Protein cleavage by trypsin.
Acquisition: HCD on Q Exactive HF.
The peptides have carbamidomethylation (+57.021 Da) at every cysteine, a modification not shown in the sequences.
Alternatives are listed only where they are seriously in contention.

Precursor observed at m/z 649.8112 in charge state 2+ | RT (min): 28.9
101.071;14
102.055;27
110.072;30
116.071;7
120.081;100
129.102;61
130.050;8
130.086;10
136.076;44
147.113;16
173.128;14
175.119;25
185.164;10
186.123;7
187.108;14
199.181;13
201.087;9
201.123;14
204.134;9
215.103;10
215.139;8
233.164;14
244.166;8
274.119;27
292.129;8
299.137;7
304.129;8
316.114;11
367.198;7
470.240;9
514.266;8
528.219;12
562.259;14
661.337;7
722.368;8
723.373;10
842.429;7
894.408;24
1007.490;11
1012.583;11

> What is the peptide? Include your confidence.
GSFLGDAHFYGK
Confidence in the match: 99%

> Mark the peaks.
110.072 -> imm H, 120.081 -> imm F, 129.102 -> y1-H2O, 130.086 -> y1-NH3, 136.076 -> imm Y, 147.113 -> y1, 186.123 -> y2-H2O, 187.108 -> y2-NH3, 204.134 -> y2, 274.119 -> b3-H2O, 292.129 -> b3, 367.198 -> y3, 514.266 -> y4, 722.368 -> y6, 894.408 -> y8, 1007.490 -> y9

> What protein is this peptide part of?
methylmalonate-semialdehyde dehydrogenase (CoA acylating) (pdam_00018620, A0A3M6UJS4, Pocillopora damicornis), residues 484 to 495; the same sequence is also encoded elsewhere (other genes: 1).

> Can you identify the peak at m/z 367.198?
It is y3 at m/z 367.198: the last 3 residues (YGK), charge 1+.

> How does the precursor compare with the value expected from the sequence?
Error -1.0 ppm vs. calculated m/z 649.8118.

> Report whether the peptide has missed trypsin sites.
The peptide contains none.